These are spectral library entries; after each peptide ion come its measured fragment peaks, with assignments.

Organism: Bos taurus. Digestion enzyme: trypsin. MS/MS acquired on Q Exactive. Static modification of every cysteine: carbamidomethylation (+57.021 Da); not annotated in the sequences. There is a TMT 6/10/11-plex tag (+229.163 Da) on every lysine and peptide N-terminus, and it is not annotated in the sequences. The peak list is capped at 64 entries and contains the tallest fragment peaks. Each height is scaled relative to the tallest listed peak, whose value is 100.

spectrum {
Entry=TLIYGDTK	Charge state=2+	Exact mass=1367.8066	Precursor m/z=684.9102
#	mz	rel. int.	ion
1	110.072	21
2	120.081	6
3	133.043	10
4	136.076	25	imm Y
5	156.065	4
6	173.092	9
7	173.149	7
8	175.119	6
9	175.156	9
10	186.153	4
11	187.143	4
12	188.159	10
13	201.087	4
14	226.082	3
15	229.167	5
16	230.170	100	tag ion
17	248.180	21
18	270.108	5
19	287.192	7
20	298.103	10
21	303.223	15	a1
22	313.207	3
23	315.130	8
24	317.201	3
25	329.239	4
26	331.217	38	b1
27	332.157	3
28	376.275	40	y1
29	400.275	3
30	416.311	9	a2
31	419.117	5
32	426.291	6	b2-H2O
33	433.299	6
34	444.301	43	b2
35	447.314	3
36	473.336	5
37	477.323	43	y2
38	487.308	4
39	492.304	5
40	505.318	19
41	517.318	11
42	529.391	8	a3
43	557.386	28	b3
44	592.349	4	y3
45	593.331	4
46	607.343	5
47	649.372	19	y4
48	652.387	14
49	662.899	4
50	675.905	5	prec-H2O++
51	720.449	9	b4
52	763.417	6
53	777.471	4	b5
54	780.443	5
55	812.434	25	y5
56	844.420	3
57	892.496	21	b6
58	895.472	5
59	925.517	12	y6
60	1038.609	7	y7
61	1139.652	5
62	1210.694	7
63	1211.689	17
64	1212.689	20
}
Est. probability: 0.99

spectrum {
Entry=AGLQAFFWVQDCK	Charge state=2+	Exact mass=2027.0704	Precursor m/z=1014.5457
#	mz	rel. int.	ion
1	101.071	6	imm Q
2	110.072	15
3	120.081	33	imm F
4	132.081	4
5	133.043	12	imm C(cam)
6	136.076	18
7	138.055	18
8	159.092	20	imm W
9	168.066	5
10	173.128	4
11	173.150	5
12	175.119	8
13	175.156	7
14	188.160	10
15	195.113	8
16	199.108	6
17	201.123	5
18	204.087	6
19	212.102	4
20	227.102	14
21	230.170	100	tag ion
22	248.181	26
23	259.038	5
24	273.212	5	a1
25	301.209	7	b1
26	324.155	9
27	330.235	7	a2
28	358.229	31	b2
29	376.275	27	y1
30	378.178	4
31	386.260	4
32	397.081	9
33	419.069	6
34	421.208	11
35	437.240	5
36	443.318	9	a3
37	471.312	22	b3
38	473.329	24
39	477.247	6
40	488.090	5
41	504.334	6
42	512.850	12
43	534.294	4
44	536.307	18	y2
45	584.398	11
46	591.366	11
47	599.370	12	b4
48	651.331	5	y3
49	670.409	9	b5
50	690.371	5
51	704.452	10
52	712.462	9
53	779.393	7	y4
54	799.487	7
55	817.472	8	b6
56	878.462	5	y5
57	888.579	5
58	927.642	5
59	964.547	7	b7
60	1005.635	5
61	1024.693	16
62	1026.606	6
63	1064.538	4	y6
64	1115.708	5
}
Est. probability: 0.99

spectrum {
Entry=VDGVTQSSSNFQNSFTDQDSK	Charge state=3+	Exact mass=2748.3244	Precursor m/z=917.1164
#	mz	rel. int.	ion
1	101.071	22	imm Q
2	110.072	15
3	120.081	100	imm F
4	136.076	9
5	138.055	12
6	157.061	9	int(SS-H2O)
7	165.102	9
8	175.071	8	int(SS)
9	175.156	10
10	188.159	7
11	198.087	10
12	202.082	23	int(SN)
13	212.103	9	int(TQ-H2O)
14	226.082	11
15	230.114	13	int(TQ)
16	230.170	93	tag ion
17	235.122	8
18	243.108	9	int(QN)
19	244.092	8	int(DQ)
20	248.180	21
21	262.119	8	int(NF)
22	276.134	12	int(FQ)
23	301.244	9	a1
24	313.112	8
25	329.238	17	b1
26	342.200	13
27	349.150	11	int(SNF)
28	351.206	10
29	376.275	54	y1
30	406.229	9
31	444.265	34	b2
32	449.745	13
33	458.750	10
34	463.307	93	y2
35	473.336	7
36	493.262	7
37	501.286	26	b3
38	572.361	21	a4
39	578.334	47	y3
40	600.355	74	b4
41	676.339	26
42	683.394	12	b5-H2O
43	689.367	20	y4-NH3
44	701.403	41	b5
45	706.393	40	y4
46	801.468	9	a6
47	811.449	10	b6-H2O
48	821.419	46	y5
49	829.461	50	b6
50	898.483	9	b7-H2O
51	908.071	8
52	922.467	59	y6
53	985.516	10	b8-H2O
54	1003.523	18	b8
55	1069.535	25	y7
56	1072.548	11	b9-H2O
57	1090.557	14	b9
58	1156.567	23	y8
59	1204.601	33	b10
60	1253.592	10	y9-NH3
61	1270.611	22	y9
62	1351.671	13	b11
63	1381.655	7
64	1398.656	7
}
Est. probability: 0.99

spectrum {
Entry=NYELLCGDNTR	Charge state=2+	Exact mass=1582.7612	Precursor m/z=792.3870
#	mz	rel. int.	ion
1	110.071	8
2	112.087	8	imm R-NH3
3	115.087	4
4	116.071	5
5	120.081	5
6	133.043	10	imm C(cam)
7	136.076	6	imm Y
8	157.133	5
9	158.092	13	y1-NH3
10	173.149	5
11	175.119	43	y1
12	175.156	11
13	186.153	5
14	188.160	16
15	216.098	4	int(NT)
16	229.166	4
17	230.170	100	tag ion
18	247.197	4
19	248.181	12
20	259.140	7	y2-NH3
21	273.212	5
22	276.166	9	y2
23	293.112	5	int(YE)
24	316.218	12	a1
25	333.086	8	int(CGD)
26	344.213	37	b1
27	356.156	5
28	370.713	4
29	373.183	11	y3-NH3
30	376.276	14
31	377.237	3
32	390.209	65	y3
33	477.325	4
34	479.281	12	a2
35	507.275	15	b2
36	562.258	8	y5
37	591.368	8
38	608.323	9	a3
39	636.319	45	b3
40	650.335	6
41	690.434	5
42	705.256	4	y6-NH3
43	721.410	5	a4
44	722.289	9	y6
45	749.403	33	b4
46	770.375	4
47	783.379	7	prec-H2O++
48	783.873	16	prec-NH3++
49	788.162	4
50	835.369	9	y7
51	862.487	20	b5
52	948.456	16	y8
53	1003.853	4
54	1004.182	5
55	1004.508	5	b6-H2O
56	1022.515	6	b6
57	1077.500	9	y9
58	1194.569	13	b8
59	1240.564	11	y10
60	1354.608	7
61	1408.630	4
62	1409.627	8
63	1425.643	16
64	1426.642	39
}
Est. probability: 0.99

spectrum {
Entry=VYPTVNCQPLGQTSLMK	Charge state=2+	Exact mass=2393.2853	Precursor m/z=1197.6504
#	mz	rel. int.	ion
1	101.071	3	imm Q
2	110.072	13
3	136.076	3	imm Y
4	138.055	4
5	171.113	3	int(LG)
6	175.119	4
7	175.156	10
8	181.097	3	int(PT-H2O)
9	183.149	3
10	188.159	9
11	199.108	4	int(PT)
12	225.099	3
13	229.167	5
14	230.170	100	tag ion
15	248.180	6
16	275.080	4	int(NC)
17	280.166	3
18	289.096	3	int(CQ)
19	301.243	37	a1
20	328.237	3
21	328.254	3
22	329.238	74	b1
23	376.275	33	y1
24	396.224	5	int(QPLG)
25	403.139	4	int(NCQ)
26	412.219	4	int(PTVN)
27	448.311	3
28	464.307	13	a2
29	491.299	4
30	492.302	60	b2
31	507.316	20	y2
32	529.295	3
33	620.400	10	y3
34	646.378	3
35	662.409	4	a4
36	690.402	15	b4
37	700.307	4	int(PTVNCQ)
38	707.432	13	y4
39	761.476	7	a5
40	789.469	14	b5
41	808.479	15	y5
42	903.513	9	b6
43	919.502	2
44	936.538	5	y6
45	952.005	3	y15++
46	992.476	4
47	993.559	18	y7
48	1033.536	6	y16++
49	1035.546	4	a7
50	1063.543	6	b7
51	1080.571	4
52	1106.640	3	y8
53	1163.608	5	a8
54	1174.576	3	b8-NH3
55	1188.648	5	prec-H2O++
56	1189.139	13	prec-NH3++
57	1191.602	16	b8
58	1203.696	36	y9
59	1314.731	3	y10-NH3
60	1331.759	3	y10
61	1401.742	3	b10
62	1491.785	4	y11
63	1605.827	7	y12
64	1902.996	3	y15
}
Est. probability: 0.99

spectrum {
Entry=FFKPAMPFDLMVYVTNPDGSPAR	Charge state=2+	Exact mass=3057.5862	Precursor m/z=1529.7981
#	mz	rel. int.	ion
1	110.071	5
2	115.087	4
3	120.081	5	imm F
4	136.076	4	imm Y
5	138.055	29
6	141.102	4	int(PA-CO)
7	168.065	8
8	169.097	7	int(PA)
9	173.150	3
10	175.119	17	y1
11	175.156	3
12	186.076	4
13	186.153	4
14	188.159	6
15	204.087	12
16	212.103	3	int(NP)
17	229.167	4
18	230.170	100	tag ion
19	248.180	9
20	283.176	3
21	313.243	5
22	326.182	17	y3-NH3
23	343.208	6	y3
24	349.243	8	a1
25	360.155	6	int(PFD)
26	376.274	3
27	377.237	20	b1
28	386.259	4
29	430.238	3	y4
30	469.252	5	y5-H2O
31	473.327	4
32	487.261	84	y5
33	496.312	5	a2
34	505.328	3	int(FK)
35	524.307	13	b2
36	541.334	3
37	585.260	3	y6-NH3
38	604.277	3	int(PFDLM)
39	682.310	3	y7-NH3
40	699.341	10	y7
41	770.418	7
42	783.398	4
43	813.382	3	y8
44	826.965	3
45	853.568	20	a3
46	881.562	45	b3
47	914.425	5	y9
48	942.514	3
49	1013.496	3	y10
50	1021.666	6
51	1049.656	13	b5
52	1050.645	6
53	1152.703	6	a6
54	1153.692	3
55	1176.567	5	y11
56	1180.691	12	b6
57	1268.640	3
58	1275.615	3	y12
59	1406.656	4	y13
60	1519.760	18	y14
61	1521.757	9
62	1539.831	8	b9
63	1878.865	4
64	1879.894	6
}
Est. probability: 0.99